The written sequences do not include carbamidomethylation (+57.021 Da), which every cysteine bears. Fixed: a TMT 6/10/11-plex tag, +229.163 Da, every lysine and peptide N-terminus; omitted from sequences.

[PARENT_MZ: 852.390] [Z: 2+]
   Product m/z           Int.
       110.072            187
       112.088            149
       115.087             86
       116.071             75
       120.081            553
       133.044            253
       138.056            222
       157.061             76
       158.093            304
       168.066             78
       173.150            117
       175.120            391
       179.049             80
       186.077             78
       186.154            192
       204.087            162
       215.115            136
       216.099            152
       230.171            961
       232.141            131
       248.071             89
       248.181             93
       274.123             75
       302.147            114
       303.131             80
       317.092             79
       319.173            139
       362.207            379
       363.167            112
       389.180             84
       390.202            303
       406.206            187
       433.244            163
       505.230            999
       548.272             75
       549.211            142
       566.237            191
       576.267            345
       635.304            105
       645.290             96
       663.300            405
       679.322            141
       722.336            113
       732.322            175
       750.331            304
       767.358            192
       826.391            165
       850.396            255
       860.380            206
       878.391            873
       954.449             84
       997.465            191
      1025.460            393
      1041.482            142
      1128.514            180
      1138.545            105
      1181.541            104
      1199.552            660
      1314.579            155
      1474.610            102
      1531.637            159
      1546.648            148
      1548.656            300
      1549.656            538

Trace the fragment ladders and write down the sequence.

The precursor sits at m/z 852.390 with charge 2+, so the neutral mass is 1702.765 Da.

In the y series, reading runs from the C-terminus and begins at water plus a proton (19.018):
y1 175.120: +156.102 = R
y2 232.141: +57.021 = G
y3 319.173: +87.032 = S
y4 406.206: +87.033 = S
y5 566.237: +160.031 = C(+57.02)
y6 679.322: +113.085 = L/I
y7 826.391: +147.069 = F
y8 954.449: +128.058 = Q
y9 1041.482: +87.033 = S
y10 1128.514: +87.032 = S
y11 1199.552: +71.038 = A
y12 1314.579: +115.027 = possibly D
Subtract the last y ion from the whole peptide (MH+): 389.19 = C(+57.02) with the terminal +229.16

Starting from a proton (1.007), the b series reads from the N-terminus:
b1 390.202: +389.195 = C(+57.02) with the terminal +229.16
b2 505.230: +115.028 = possibly D
b3 576.267: +71.037 = A
b4 663.300: +87.033 = S
b5 750.331: +87.031 = S
b6 878.391: +128.060 = Q
b7 1025.460: +147.069 = F
b8 1138.545: +113.085 = L/I

Putting the steps together: C[115.028]ASSQFLCSSGR. This is not a full sequence. L stands for leucine or isoleucine, which have the same mass.

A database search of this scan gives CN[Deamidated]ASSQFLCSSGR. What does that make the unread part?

The gap of 115.028 is N[Deamidated], calculated 115.027.
The whole peptide comes to 1702.761 Da, against 1702.765 measured.

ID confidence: firm, 99%
Peak annotations: [(175.120, "y1"), (232.141, "y2"), (319.173, "y3"), (406.206, "y4"), (566.237, "y5"), (679.322, "y6"), (826.391, "y7"), (954.449, "y8"), (1041.482, "y9"), (1128.514, "y10"), (1199.552, "y11"), (1314.579, "y12"), (390.202, "b1"), (505.230, "b2"), (576.267, "b3"), (663.300, "b4"), (750.331, "b5"), (878.391, "b6"), (1025.460, "b7"), (1138.545, "b8"), (158.093, "y1-17"), (215.115, "y2-17"), (302.147, "y3-17"), (389.180, "y4-17"), (549.211, "y5-17"), (1181.541, "y11-18"), (645.290, "b4-18"), (732.322, "b5-18"), (860.380, "b6-18"), (362.207, "a1"), (548.272, "a3"), (635.304, "a4"), (722.336, "a5"), (850.396, "a6"), (997.465, "a7"), (216.099, "int. SQ"), (248.071, "int. CS"), (274.123, "int. LC"), (303.131, "int. SSQ"), (363.167, "int. SQF"), (112.088, "Imm-R-17"), (120.081, "Imm-F"), (133.044, "Imm-C(cam)"), (230.171, "intact tag")]